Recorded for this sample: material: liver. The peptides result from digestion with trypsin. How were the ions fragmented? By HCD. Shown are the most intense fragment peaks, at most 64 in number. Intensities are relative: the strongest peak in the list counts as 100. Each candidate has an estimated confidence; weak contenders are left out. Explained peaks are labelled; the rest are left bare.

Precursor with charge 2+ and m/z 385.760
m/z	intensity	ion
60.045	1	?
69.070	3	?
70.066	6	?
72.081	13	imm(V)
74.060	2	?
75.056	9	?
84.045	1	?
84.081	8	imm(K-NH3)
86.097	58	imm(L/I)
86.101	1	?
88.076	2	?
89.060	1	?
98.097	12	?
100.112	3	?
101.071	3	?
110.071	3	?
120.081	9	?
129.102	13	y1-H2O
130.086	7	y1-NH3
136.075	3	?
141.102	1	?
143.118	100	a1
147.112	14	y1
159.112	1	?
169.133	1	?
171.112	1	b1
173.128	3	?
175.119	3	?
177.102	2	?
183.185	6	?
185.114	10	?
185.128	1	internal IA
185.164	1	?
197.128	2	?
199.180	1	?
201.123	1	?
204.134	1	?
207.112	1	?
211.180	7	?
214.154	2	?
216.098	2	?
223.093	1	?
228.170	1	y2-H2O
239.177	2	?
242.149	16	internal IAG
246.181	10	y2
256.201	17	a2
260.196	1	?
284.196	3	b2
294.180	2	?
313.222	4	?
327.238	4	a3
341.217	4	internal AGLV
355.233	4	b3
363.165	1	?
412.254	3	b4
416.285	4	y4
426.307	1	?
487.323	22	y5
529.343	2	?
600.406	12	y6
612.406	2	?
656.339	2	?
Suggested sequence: [Carbamidomethyl]-IIAGLVK - highly likely, 90%
Mods: carbamidomethylation on the N-terminus | Molecular formula: C36H67N9O9 | Cleavages seen: 6 of 6 | Observed mass: 769.505 Da | Order not shown by the fragments: none